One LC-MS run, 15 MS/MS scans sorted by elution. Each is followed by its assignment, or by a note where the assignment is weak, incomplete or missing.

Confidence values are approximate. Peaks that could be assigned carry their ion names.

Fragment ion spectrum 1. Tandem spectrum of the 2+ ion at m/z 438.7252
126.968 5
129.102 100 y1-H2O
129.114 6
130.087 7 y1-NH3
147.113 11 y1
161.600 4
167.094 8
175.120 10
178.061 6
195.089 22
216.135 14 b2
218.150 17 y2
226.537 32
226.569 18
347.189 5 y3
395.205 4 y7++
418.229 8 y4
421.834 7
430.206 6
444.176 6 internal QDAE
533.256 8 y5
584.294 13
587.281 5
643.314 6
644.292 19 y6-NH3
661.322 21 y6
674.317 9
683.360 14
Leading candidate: SKQDAEAK
Estimated probability: 99%
Modified residues: none; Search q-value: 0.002; Neutral mass: 875.436 Da

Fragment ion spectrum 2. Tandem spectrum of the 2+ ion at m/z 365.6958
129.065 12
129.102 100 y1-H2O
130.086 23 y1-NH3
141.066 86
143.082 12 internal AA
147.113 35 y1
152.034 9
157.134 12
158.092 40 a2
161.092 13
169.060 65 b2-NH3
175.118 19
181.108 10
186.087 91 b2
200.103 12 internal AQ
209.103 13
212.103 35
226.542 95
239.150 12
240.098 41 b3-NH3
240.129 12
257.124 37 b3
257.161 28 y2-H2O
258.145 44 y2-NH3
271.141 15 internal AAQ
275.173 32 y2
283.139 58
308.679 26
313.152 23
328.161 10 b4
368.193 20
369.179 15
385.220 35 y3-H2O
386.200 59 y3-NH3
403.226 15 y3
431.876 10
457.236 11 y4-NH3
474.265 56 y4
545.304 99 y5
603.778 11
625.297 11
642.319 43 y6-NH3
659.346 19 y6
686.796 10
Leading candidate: ANAAQQK
Estimated probability: 95%
Modified residues: none; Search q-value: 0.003; Neutral mass: 729.377 Da

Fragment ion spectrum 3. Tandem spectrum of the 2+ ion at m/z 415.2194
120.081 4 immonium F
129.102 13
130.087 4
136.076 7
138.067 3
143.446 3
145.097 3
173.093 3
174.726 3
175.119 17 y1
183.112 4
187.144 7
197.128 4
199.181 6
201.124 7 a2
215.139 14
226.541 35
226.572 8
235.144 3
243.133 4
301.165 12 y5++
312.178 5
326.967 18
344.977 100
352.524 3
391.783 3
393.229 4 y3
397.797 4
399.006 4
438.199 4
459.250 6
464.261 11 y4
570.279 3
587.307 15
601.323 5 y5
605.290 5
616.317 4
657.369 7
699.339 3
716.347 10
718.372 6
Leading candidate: EVHAFAR
Estimated probability: 50%
Neutral mass: 828.424 Da

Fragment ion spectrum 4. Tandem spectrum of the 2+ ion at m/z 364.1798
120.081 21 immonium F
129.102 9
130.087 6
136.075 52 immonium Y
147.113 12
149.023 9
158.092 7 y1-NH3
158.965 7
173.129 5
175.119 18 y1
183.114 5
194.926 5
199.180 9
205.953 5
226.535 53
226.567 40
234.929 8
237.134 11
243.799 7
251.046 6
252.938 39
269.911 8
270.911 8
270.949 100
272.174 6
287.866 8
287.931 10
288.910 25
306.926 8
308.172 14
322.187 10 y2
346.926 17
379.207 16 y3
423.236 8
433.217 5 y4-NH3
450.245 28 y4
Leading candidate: GGYAGFR
Estimated probability: 75%
Neutral mass: 726.345 Da

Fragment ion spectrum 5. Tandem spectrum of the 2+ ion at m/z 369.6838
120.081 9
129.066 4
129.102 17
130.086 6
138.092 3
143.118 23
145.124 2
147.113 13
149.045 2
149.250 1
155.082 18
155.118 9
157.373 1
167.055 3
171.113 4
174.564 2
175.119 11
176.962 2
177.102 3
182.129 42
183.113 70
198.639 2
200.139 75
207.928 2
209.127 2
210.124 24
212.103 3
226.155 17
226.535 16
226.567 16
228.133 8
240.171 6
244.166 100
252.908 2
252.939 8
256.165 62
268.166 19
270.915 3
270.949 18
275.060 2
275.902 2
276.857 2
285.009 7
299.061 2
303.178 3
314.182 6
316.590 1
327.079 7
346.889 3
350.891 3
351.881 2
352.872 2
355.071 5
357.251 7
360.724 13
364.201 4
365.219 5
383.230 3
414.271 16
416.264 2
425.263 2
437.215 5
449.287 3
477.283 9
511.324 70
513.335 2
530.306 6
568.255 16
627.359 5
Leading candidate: no confident match
Neutral mass: 737.353 Da

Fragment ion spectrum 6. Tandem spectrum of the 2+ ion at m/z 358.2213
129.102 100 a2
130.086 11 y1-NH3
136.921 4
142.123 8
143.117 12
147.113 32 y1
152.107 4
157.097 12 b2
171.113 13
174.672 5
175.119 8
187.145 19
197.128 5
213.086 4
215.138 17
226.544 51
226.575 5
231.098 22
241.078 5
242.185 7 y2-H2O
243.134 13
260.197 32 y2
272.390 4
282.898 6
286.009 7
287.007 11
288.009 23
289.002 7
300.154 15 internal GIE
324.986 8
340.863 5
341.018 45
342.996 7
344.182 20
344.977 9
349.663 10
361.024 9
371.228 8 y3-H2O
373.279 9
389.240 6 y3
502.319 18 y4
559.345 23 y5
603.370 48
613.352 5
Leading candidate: GVGIELK
Estimated probability: 85%
Modified residues: none; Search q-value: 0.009; Neutral mass: 714.428 Da

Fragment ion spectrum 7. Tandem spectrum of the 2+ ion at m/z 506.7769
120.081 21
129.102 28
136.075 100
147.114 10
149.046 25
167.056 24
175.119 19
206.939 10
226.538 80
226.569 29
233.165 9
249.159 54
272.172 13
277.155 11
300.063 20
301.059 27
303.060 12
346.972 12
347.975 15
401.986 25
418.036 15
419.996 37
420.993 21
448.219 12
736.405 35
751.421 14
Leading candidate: unknown
Neutral mass: 1011.539 Da

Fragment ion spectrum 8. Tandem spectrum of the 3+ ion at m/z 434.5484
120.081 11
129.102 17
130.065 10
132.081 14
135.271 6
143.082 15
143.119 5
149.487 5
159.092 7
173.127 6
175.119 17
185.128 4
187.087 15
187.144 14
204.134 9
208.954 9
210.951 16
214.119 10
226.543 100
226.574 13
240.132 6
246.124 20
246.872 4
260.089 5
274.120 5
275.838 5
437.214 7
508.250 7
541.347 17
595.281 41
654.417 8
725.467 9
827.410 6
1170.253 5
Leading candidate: no confident match
Neutral mass: 1300.623 Da

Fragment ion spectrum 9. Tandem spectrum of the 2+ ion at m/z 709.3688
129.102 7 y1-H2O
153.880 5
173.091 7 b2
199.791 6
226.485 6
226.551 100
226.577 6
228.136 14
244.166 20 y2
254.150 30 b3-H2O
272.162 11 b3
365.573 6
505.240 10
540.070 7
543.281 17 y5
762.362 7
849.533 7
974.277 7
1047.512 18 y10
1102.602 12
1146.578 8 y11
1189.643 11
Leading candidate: ATVVGFSNVPSDPK
Estimated probability: 90%
Modified residues: none; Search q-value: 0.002; Neutral mass: 1416.723 Da

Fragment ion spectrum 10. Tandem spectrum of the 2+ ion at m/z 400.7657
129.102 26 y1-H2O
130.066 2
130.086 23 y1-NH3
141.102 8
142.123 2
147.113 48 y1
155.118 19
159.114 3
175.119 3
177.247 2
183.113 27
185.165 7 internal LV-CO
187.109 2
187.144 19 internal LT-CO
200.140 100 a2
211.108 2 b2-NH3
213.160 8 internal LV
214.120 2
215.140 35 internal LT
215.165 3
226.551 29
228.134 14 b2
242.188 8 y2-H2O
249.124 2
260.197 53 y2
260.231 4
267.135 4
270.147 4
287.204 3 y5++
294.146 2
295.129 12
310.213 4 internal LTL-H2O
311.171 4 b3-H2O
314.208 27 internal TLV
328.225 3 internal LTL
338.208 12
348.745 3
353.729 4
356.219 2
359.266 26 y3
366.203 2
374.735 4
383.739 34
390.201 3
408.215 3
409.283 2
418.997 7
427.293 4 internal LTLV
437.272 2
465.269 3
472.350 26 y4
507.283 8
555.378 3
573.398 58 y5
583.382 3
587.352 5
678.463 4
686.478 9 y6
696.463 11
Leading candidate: NLTLVLK
Estimated probability: 95%
Modified residues: none; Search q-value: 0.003; Neutral mass: 799.517 Da

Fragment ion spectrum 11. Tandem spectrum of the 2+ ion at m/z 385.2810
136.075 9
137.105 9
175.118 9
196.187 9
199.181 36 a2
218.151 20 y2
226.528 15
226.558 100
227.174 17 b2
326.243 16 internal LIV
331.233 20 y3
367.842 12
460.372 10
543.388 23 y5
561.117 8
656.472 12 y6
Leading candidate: LLIVLAK
Estimated probability: 75%
Neutral mass: 768.547 Da

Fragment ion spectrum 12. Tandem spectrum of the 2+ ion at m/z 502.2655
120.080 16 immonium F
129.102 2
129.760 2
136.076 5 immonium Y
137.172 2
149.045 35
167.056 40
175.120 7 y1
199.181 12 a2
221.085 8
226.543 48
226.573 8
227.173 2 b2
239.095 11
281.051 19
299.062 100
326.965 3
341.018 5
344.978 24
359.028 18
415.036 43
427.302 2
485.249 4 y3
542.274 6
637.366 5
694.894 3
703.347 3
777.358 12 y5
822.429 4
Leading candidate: LIYEYFR
Estimated probability: 30%
Neutral mass: 1002.516 Da

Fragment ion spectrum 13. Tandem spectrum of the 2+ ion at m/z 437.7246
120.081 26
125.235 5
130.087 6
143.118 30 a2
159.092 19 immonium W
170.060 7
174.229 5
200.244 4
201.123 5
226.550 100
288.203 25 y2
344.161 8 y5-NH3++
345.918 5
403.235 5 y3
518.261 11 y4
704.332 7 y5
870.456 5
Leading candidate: GLWDDIR
Estimated probability: 90%
Modified residues: none; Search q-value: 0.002; Neutral mass: 873.435 Da

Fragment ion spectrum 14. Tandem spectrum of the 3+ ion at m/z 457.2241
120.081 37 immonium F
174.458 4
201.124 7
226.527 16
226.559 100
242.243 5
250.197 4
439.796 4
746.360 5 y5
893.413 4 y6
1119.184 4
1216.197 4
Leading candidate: FTDIFFEWHK
Estimated probability: 60%
Neutral mass: 1368.650 Da

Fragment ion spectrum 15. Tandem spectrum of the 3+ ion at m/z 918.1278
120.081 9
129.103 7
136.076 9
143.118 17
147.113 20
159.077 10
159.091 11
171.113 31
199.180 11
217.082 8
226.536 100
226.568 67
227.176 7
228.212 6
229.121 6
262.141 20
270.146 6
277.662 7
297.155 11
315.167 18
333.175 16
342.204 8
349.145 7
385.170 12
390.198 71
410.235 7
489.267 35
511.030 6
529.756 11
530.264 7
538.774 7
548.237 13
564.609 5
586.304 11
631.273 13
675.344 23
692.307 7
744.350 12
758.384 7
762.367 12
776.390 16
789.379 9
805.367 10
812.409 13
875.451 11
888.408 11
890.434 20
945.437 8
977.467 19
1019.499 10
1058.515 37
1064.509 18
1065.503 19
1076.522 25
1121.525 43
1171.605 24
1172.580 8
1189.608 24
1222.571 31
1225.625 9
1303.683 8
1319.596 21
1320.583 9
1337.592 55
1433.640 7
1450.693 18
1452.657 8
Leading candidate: not identified
Neutral mass: 2751.362 Da

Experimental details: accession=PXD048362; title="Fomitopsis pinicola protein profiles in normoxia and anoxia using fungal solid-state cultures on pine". The sample was prepared from Fomitopsis pinicola. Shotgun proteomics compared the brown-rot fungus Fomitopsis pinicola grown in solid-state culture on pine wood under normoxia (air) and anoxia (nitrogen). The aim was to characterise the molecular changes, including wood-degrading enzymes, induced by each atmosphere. Proteins run briefly into SDS-PAGE, excised as a single band, trypsin digested; peptides analysed by LC-MS/MS on an Orbitrap (Q-Exactive HF / Exploris 480). Proteins were subjected to digestion with trypsin. What were the spectra measured on? Orbitrap Exploris 480.